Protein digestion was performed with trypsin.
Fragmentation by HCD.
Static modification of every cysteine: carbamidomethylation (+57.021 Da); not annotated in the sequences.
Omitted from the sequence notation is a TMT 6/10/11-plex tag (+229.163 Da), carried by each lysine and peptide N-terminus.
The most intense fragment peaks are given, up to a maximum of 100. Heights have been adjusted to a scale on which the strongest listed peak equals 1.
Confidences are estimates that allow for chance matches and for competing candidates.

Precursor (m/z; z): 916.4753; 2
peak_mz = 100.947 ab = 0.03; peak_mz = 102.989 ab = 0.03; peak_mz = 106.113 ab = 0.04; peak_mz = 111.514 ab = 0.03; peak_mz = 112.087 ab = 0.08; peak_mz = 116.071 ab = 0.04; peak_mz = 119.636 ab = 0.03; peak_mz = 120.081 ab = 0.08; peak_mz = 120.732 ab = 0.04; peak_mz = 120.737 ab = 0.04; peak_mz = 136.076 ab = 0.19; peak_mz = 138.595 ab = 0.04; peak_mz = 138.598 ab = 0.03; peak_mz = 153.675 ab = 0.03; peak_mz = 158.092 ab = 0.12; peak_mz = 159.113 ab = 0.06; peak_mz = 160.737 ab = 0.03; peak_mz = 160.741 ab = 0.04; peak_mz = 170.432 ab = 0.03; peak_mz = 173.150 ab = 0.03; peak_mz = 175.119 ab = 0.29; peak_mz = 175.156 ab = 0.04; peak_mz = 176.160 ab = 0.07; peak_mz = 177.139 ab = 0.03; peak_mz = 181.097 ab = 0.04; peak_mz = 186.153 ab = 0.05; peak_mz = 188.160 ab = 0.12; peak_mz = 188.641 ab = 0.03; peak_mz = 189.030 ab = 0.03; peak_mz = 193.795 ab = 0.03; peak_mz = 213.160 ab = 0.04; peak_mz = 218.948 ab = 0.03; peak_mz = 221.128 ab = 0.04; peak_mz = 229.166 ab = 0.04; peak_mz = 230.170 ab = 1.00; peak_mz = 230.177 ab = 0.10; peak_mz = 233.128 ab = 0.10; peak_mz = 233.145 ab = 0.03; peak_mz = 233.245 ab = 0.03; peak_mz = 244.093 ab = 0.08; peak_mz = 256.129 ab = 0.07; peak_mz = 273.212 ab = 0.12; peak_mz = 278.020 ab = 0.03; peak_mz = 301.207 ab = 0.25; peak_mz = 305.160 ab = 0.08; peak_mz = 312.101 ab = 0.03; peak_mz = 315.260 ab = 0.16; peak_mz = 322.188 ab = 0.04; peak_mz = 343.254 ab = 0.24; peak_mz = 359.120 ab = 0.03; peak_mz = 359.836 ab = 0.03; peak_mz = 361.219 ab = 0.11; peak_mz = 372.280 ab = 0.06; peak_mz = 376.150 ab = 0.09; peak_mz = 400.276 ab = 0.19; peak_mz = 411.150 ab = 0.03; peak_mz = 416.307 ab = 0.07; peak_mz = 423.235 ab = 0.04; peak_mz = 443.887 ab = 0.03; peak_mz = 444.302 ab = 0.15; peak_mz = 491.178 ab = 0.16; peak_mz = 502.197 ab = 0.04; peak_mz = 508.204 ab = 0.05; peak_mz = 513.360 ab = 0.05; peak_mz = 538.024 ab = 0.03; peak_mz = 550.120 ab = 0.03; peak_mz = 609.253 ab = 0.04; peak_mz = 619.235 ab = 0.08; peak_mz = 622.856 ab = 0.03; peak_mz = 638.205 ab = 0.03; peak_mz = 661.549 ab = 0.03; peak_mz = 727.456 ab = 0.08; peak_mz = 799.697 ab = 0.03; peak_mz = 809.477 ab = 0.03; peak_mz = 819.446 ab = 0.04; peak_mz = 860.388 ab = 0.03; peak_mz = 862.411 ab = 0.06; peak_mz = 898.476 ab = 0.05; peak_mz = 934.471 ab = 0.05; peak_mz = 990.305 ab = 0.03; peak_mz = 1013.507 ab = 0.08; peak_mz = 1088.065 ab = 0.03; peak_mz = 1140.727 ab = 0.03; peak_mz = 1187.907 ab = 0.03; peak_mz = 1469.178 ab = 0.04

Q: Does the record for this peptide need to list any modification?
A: No, none to report.

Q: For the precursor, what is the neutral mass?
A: 1830.936 Da; that is (m/z − 1.00728) times 2.

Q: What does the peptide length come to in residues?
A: Peptide length = 13 residues.

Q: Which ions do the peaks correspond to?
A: imm. R-NH3 = 112.087, imm. F = 120.081, imm. Y = 136.076, y1-NH3 = 158.092, y1 = 175.119, whole tag = 230.170, y2-NH3 = 305.160, a1 = 315.260, y2 = 322.188, b1 = 343.254, DDQ internal = 359.120, PYD internal = 376.150, a2 = 416.307, y3 = 423.235, b2 = 444.302, PYDD internal = 491.178, a3 = 513.360, PYDDQ internal = 619.235, b5 = 819.446, y7 = 898.476, b6 = 934.471, y8 = 1013.507

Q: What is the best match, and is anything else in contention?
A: LTPYDDQIYATFR
Confidence: very strong
Other contenders: none

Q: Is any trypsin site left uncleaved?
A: Missed sites: 0.

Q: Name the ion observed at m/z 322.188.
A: The ion at m/z 322.188 is y2, corresponding to the last 2 residues (FR), charge 1+.

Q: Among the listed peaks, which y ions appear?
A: y1, y2, y3, y7 and y8.